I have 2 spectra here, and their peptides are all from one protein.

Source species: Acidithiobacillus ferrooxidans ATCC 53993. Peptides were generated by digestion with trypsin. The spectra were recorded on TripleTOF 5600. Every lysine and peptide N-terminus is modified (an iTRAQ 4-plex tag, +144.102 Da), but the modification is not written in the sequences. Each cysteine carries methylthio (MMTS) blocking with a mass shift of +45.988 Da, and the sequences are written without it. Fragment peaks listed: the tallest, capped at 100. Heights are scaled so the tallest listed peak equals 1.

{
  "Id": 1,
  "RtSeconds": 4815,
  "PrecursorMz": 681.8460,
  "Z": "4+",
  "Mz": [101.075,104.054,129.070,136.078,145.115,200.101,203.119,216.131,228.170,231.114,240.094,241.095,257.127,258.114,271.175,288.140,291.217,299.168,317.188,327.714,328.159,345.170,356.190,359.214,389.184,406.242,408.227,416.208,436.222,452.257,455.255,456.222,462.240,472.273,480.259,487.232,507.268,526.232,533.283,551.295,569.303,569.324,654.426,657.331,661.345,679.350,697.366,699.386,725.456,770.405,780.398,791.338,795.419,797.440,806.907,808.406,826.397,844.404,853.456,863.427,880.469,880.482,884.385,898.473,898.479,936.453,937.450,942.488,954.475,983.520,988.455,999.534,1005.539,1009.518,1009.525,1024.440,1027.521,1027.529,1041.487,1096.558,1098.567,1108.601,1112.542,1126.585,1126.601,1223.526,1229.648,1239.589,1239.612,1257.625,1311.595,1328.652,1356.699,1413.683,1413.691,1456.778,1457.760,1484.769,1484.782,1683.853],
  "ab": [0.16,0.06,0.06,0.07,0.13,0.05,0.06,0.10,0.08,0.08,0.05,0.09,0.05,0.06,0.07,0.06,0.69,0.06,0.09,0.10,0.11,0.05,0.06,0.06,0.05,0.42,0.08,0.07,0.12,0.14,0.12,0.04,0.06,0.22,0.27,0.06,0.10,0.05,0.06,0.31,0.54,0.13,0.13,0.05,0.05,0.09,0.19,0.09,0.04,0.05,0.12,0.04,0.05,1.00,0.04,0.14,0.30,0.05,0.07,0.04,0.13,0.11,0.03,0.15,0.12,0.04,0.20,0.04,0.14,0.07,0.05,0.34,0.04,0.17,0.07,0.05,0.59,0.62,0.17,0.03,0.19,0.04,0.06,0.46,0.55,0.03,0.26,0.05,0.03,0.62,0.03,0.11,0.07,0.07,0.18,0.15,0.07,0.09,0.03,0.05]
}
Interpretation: RGNPLDTEVMVGAQASQEQYDK
ID confidence: firm
Other candidates: none in contention
Peak labels: 797.44: b_6 | 291.22: y_1 | 1027.53: b_8 | 1257.63: b_10 | 1126.60: b_9 | 569.30: y_3 | 406.24: y_2 | 999.53: a_8 | 551.30: y_3-H2O | 826.40: y_5 | 472.27: b_3 | 937.45: y_6-NH3 | 697.37: y_4 | 1009.52: b_8-H2O | 1041.49: y_7 | 954.48: y_6 | 808.41: y_5-H2O | 569.32: b_4 | 455.26: b_3-NH3 | 780.40: b_6-NH3 | 898.48: b_7 | 880.48: b_7-H2O | 328.16: GAQA internal | 1484.77: b_13 | 679.35: y_4-H2O | 231.11: VM internal | 136.08: imm(Y) | 1356.70: b_11 | 356.19: VGAQ internal | 104.05: imm(M) | 1112.54: y_8 | 203.12: VM-CO internal | 1683.85: b_15 | 200.10: AQ internal | 806.91: b_14(2+) | 1108.60: b_9-H2O | 936.45: y_6-H2O | 1239.61: b_10-H2O

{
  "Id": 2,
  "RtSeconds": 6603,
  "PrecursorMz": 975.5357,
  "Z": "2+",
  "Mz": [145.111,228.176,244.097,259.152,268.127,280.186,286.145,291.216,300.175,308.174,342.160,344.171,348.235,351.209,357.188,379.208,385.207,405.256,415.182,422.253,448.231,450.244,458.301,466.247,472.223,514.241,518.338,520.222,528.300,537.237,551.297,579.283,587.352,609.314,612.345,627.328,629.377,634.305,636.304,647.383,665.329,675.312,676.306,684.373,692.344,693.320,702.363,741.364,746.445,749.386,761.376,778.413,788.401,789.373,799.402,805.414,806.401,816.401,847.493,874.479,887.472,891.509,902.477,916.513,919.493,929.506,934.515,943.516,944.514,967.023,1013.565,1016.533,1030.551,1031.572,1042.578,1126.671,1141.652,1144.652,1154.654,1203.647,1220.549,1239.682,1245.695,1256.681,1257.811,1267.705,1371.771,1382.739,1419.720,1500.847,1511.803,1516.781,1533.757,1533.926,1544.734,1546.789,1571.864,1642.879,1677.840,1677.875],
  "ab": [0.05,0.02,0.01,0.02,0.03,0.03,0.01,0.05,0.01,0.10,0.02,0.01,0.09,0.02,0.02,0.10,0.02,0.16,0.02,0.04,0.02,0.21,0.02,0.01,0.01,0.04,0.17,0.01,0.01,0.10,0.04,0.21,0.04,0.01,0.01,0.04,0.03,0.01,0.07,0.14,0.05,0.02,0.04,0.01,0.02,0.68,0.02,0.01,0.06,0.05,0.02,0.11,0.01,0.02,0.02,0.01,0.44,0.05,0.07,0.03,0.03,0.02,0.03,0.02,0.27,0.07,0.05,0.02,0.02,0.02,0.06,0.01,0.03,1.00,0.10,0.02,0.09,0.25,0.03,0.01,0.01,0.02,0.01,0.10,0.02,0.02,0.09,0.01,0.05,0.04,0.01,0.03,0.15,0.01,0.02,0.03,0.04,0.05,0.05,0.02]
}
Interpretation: YAAENIIPSTVELGGK
ID confidence: firm
Other candidates: none in contention
Peak labels: 1031.57: y_9 | 693.32: b_5 | 806.40: b_6 | 919.49: b_7 | 1144.65: y_10 | 579.28: b_4 | 450.24: b_3 | 518.34: y_4 | 405.26: y_3 | 647.38: y_5 | 778.41: a_6 | 379.21: b_2 | 308.17: b_1 | 1371.77: y_12 | 348.24: y_2 | 847.49: y_7 | 746.45: y_6 | 1013.57: y_9-H2O | 1642.88: y_15 | 291.22: y_1 | 934.52: y_8 | 665.33: a_5 | 676.31: b_5-NH3 | 422.25: a_3 | 1500.85: y_13 | 627.33: PSTVEL internal | 1571.86: y_14 | 902.48: b_7-NH3 | 629.38: y_11(2+) | 1126.67: y_10-H2O | 967.02: precursor-NH3(2+) | 385.21: PSTV internal | 916.51: y_8-H2O | 351.21: a_2 | 789.37: b_6-NH3 | 675.31: b_5-H2O | 788.40: b_6-H2O | 1016.53: b_8

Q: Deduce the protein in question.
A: Aldehyde dehydrogenase (DN052_15155, A0A2W1KBF7).

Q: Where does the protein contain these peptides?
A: YAAENIIPSTVELGGK (251-266), RGNPLDTEVMVGAQASQEQYDK (330-351).

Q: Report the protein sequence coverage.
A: 38 of the 506 residues, or 8%.